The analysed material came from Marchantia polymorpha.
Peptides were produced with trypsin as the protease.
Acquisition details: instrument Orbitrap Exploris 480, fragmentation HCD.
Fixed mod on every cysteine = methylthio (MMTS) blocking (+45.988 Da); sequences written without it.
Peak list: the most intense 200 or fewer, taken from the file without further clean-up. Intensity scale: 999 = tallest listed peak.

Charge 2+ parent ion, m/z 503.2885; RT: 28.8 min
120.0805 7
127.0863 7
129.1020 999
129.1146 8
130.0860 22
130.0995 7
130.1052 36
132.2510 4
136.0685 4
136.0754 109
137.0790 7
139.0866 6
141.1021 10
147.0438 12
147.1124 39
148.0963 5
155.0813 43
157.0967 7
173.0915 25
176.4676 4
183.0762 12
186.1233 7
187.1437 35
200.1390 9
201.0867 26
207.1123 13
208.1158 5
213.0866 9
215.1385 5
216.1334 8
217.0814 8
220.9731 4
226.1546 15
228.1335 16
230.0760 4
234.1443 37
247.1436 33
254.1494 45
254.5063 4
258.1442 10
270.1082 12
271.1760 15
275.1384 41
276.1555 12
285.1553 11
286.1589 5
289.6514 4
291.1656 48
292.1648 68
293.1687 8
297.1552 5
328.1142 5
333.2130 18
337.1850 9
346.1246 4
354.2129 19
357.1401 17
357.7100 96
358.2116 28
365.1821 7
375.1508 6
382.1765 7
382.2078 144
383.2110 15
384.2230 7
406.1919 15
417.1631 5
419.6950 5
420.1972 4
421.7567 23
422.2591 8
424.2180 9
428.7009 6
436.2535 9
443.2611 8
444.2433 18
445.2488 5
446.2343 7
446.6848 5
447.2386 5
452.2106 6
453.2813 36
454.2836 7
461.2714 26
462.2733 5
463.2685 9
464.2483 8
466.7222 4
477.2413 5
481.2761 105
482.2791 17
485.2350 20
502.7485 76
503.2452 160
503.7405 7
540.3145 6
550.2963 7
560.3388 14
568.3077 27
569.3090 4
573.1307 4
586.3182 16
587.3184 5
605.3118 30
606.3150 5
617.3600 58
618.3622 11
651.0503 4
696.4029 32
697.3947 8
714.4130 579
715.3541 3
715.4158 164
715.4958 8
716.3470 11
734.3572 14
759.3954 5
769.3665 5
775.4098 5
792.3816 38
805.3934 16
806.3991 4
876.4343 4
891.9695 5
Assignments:
147.1124  y1 +K
234.1443  y2 +S
333.2130  y3 +V
461.2714  y4 +Q
560.3388  y5 +V
617.3600  y6 +G
714.4130  y7 +P
357.7100  y7^2
421.7567  y8^2 +K
292.1648  b2 +YK
446.2343  b4 +PG
337.1850  b6^2 +VQ
129.1020  y1-H2O
130.0860  y1-NH3
216.1334  y2-H2O
443.2611  y4-H2O
444.2433  y4-NH3
696.4029  y7-H2O
275.1384  b2-NH3
254.1494  int(PGV)
285.1553  int(GVQ)
382.2078  int(PGVQ)
384.2230  int(GVQV)
481.2761  int(PGVQV)
568.3077  int(PGVQVS)
136.0754  imm Y
137.0790  imm Y M+1
286.1589  int(GVQ) M+1
293.1687  b2 M+1
358.2116  y7^2 M+1
383.2110  int(PGVQ) M+1
422.2591  y8^2 M+1
445.2488  y4-NH3 M+1
462.2733  y4 M+1
482.2791  int(PGVQV) M+1
569.3090  int(PGVQVS) M+1
618.3622  y6 M+1
715.4158  y7 M+1
Assignment: YKPGVQVSK
Probability: 0.99
Competing matches: none in contention
Modifications: none | Matched intensity: 71% | Protein: Uncharacterized protein (AXG93_3052s1140, A0A176WJ33) | Species: Marchantia polymorpha | Neutral mass: 1004.562 Da | Order taken from the database: none